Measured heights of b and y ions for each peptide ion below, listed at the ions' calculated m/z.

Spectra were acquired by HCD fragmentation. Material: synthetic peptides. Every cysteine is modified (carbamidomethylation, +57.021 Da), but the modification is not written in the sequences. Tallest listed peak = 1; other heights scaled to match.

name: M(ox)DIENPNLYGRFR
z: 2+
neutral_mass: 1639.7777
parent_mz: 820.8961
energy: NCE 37
mz_values: [175.1190, 263.0696, 322.1874, 376.1537, 505.1963, 511.7802, 535.3099, 568.8016, 689.8649, 698.3733, 747.3784, 811.4573, 925.5002, 1022.5530, 1136.5959, 1265.6385, 1319.6049]
intensity_values: [0.300, 0.260, 0.100, 0.150, 0.040, 0.440, 0.060, 0.520, 1.000, 0.120, 0.150, 0.060, 0.050, 0.260, 0.050, 0.060, 0.050]
ann: ["y1", "b2", "y2", "b3", "b4", "y8^2", "y4", "y9^2", "y11^2", "y5", "y12^2", "y6", "y7", "y8", "y9", "y10", "b11"]

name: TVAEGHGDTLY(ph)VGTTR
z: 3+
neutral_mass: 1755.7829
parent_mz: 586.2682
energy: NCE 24
mz_values: [201.1234, 377.2143, 434.2358, 445.2126, 533.3042, 612.7502, 650.2901, 662.2845, 678.8008, 743.3221, 776.3339, 778.8407, 828.3749, 868.3795, 981.4636, 990.4656, 1162.5140, 1224.4933]
intensity_values: [0.150, 0.010, 0.090, 0.010, 0.070, 0.040, 0.020, 0.010, 0.050, 0.040, 0.070, 1.000, 0.040, 0.020, 0.020, 0.010, 0.020, 0.010]
ann: ["b2", "y3", "y4", "y7^2", "y5", "b11^2", "y11^2", "b12^2", "y12^2", "y13^2", "y6", "y14^2", "y15^2", "b9", "b10", "y8", "y10", "b11"]

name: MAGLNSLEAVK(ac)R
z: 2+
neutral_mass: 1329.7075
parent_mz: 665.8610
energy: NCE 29
mz_values: [175.1190, 203.0849, 260.1064, 373.1904, 444.2929, 479.7694, 487.2333, 515.3300, 564.8222, 574.2654, 600.3408, 644.3726, 757.4567, 844.4887, 958.5316, 1071.6157, 1128.6372, 1199.6743]
intensity_values: [0.120, 0.280, 0.570, 0.110, 0.140, 0.040, 0.070, 0.360, 0.020, 0.020, 0.050, 0.700, 0.400, 0.600, 1.000, 0.090, 0.350, 0.080]
ann: ["y1", "b2", "b3", "b4", "y3", "y8^2", "b5", "y4", "y10^2", "b6", "y11^2", "y5", "y6", "y7", "y8", "y9", "y10", "y11"]

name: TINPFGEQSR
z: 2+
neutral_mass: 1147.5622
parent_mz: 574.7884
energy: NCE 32
mz_values: [175.1190, 215.1390, 262.1510, 329.1819, 362.1747, 390.2096, 410.7010, 467.7225, 519.2521, 576.2736, 723.3420, 820.3948, 934.4377]
intensity_values: [0.020, 0.330, 0.020, 0.120, 0.040, 0.070, 0.340, 0.120, 0.040, 0.330, 0.190, 1.000, 0.670]
ann: ["y1", "b2", "y2", "b3", "y6^2", "y3", "y7^2", "y8^2", "y4", "y5", "y6", "y7", "y8"]

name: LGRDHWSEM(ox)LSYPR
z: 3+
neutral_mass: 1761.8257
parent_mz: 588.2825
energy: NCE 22
mz_values: [175.1190, 272.1717, 290.1535, 383.1932, 391.6969, 426.7092, 435.2350, 442.2408, 456.2182, 491.2305, 499.7342, 522.2671, 564.7482, 579.2997, 592.7739, 621.2902, 635.3511, 661.3033, 664.8062, 746.3379, 765.3791, 782.3865, 794.8643, 825.3781, 852.4111, 911.4291, 998.4612]
intensity_values: [0.040, 0.140, 0.100, 0.460, 0.100, 0.320, 0.180, 0.040, 0.080, 0.420, 0.060, 0.520, 0.480, 1.000, 0.400, 0.360, 0.300, 0.080, 0.140, 0.080, 0.060, 0.220, 0.060, 0.040, 0.040, 0.180, 0.300]
ann: ["y1", "y2", "b5^2", "b6^2", "y6^2", "b7^2", "y3", "b4", "y7^2", "b8^2", "y8^2", "y4", "b9^2", "b5", "y9^2", "b10^2", "y5", "y10^2", "b11^2", "b12^2", "b6", "y6", "b13^2", "y13^2", "b7", "y7", "y8"]

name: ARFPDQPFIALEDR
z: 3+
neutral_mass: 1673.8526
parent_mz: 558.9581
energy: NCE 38
mz_values: [175.1190, 228.1455, 236.6370, 290.1459, 294.1505, 358.1797, 375.2139, 406.7061, 419.1885, 472.2667, 480.2403, 480.7611, 532.2725, 587.2936, 603.3097, 715.3522, 716.3937, 812.4050, 863.4622, 959.4734, 960.5149]
intensity_values: [0.450, 0.130, 0.010, 0.320, 0.090, 0.140, 0.190, 0.110, 0.170, 0.010, 0.030, 0.020, 0.330, 1.000, 1.000, 0.970, 0.890, 0.010, 0.220, 0.140, 0.250]
ann: ["y1", "b2", "b4^2", "y2", "b5^2", "b6^2", "b3", "b7^2", "y3", "b4", "b8^2", "y8^2", "y4", "b5", "y5", "b6", "y6", "b7", "y7", "b8", "y8"]

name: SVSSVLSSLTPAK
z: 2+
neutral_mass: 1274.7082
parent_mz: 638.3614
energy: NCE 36
mz_values: [147.1128, 187.1077, 218.1499, 274.1397, 315.2027, 361.1718, 416.2504, 460.2402, 529.3344, 616.3665, 703.3985, 816.4825, 915.5510, 1002.5830, 1089.6150]
intensity_values: [0.230, 0.640, 0.090, 0.200, 1.000, 0.040, 0.270, 0.030, 0.070, 0.140, 0.370, 0.410, 0.080, 0.080, 0.290]
ann: ["y1", "b2", "y2", "b3", "y3", "b4", "y4", "b5", "y5", "y6", "y7", "y8", "y9", "y10", "y11"]

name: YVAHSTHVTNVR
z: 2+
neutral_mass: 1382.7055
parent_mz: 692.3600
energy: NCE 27
mz_values: [175.1190, 263.1390, 388.2303, 471.2350, 489.2780, 525.7756, 558.2671, 561.2941, 588.3464, 610.8284, 659.3148, 725.4053, 796.3737, 826.4530, 895.4421, 913.4850, 1050.5439, 1121.5811, 1209.6011]
intensity_values: [0.070, 0.140, 0.040, 0.210, 0.170, 0.690, 0.110, 1.000, 0.100, 0.100, 0.050, 0.220, 0.060, 0.270, 0.080, 0.530, 0.140, 0.170, 0.050]
ann: ["y1", "b2", "y3", "b4", "y4", "y9^2", "b5", "y10^2", "y5", "y11^2", "b6", "y6", "b7", "y7", "b8", "y8", "y9", "y10", "b11"]

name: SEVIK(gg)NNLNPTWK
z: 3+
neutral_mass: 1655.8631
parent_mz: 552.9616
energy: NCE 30
mz_values: [147.1128, 217.0819, 266.1499, 316.1503, 333.1921, 429.2344, 434.2398, 450.2327, 506.7747, 531.2925, 614.8253, 645.3355, 662.8464, 671.3723, 720.9016, 758.4196, 785.4152, 872.4625, 899.4581, 986.5054, 1228.6433]
intensity_values: [0.120, 1.000, 0.040, 0.330, 0.220, 0.040, 0.090, 0.020, 0.020, 0.790, 0.380, 0.480, 0.050, 0.330, 0.160, 0.140, 0.030, 0.130, 0.050, 0.260, 0.040]
ann: ["y1", "b2", "y4^2", "b3", "y2", "b4", "y3", "b7^2", "b8^2", "y4", "y9^2", "y5", "b11^2", "b5", "y11^2", "y6", "b6", "y7", "b7", "y8", "y9"]